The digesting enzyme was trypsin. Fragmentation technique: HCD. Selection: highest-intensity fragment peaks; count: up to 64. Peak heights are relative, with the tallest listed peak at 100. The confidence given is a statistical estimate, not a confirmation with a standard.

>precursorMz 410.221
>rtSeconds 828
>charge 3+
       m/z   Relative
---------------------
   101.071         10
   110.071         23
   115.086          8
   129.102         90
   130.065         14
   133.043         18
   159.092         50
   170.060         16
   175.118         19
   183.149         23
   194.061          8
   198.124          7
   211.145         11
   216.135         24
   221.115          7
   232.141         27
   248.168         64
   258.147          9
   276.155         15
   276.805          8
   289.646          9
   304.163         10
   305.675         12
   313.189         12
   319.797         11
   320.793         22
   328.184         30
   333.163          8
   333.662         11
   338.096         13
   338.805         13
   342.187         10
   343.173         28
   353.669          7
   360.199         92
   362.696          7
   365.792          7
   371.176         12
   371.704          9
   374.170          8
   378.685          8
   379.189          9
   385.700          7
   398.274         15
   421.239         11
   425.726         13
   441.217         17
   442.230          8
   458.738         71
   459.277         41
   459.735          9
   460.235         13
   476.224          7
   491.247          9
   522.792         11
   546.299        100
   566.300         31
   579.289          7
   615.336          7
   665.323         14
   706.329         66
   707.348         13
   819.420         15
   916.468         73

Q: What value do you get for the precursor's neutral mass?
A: The m/z less the proton mass (1.00728), all multiplied by 3, is 1227.641 Da.

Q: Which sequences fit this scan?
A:
1. PSKPLC[Carbamidomethyl]SVQGR	confident, 99%

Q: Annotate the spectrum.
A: y5+ at 546.299 | y3+ at 360.199 | y8+ at 916.468 | y8++ at 458.738 | y6+ at 706.329 | y10++ at 566.300 | y3-NH3+ at 343.173 | y2+ at 232.141 | int. SK at 216.135 | int. PL-CO at 183.149 | y1+ at 175.118 | imm. C(cam) at 133.043 | y7+ at 819.420 | b3+ at 313.189 | int. PLC[Carbamidomethyl] at 371.176 | y9++ at 522.792 | int. PL at 211.145 | b6-NH3++ at 333.662 | b6++ at 342.187 | imm. Q at 101.071 | y6++ at 353.669 | b7++ at 385.700 | int. SK-H2O at 198.124

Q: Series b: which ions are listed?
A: b3, b6 and b7.

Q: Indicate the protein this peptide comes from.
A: V-set and immunoglobulin domain-containing protein 1 (VSIG1, Q86XK7), residues 140 to 150.

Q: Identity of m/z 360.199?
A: m/z 360.199 = y3+; the last 3 residues (QGR), charge 1+.

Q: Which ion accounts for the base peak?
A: For m/z 546.299, the assignment is y5+: the last 5 residues (SVQGR), charge 1+.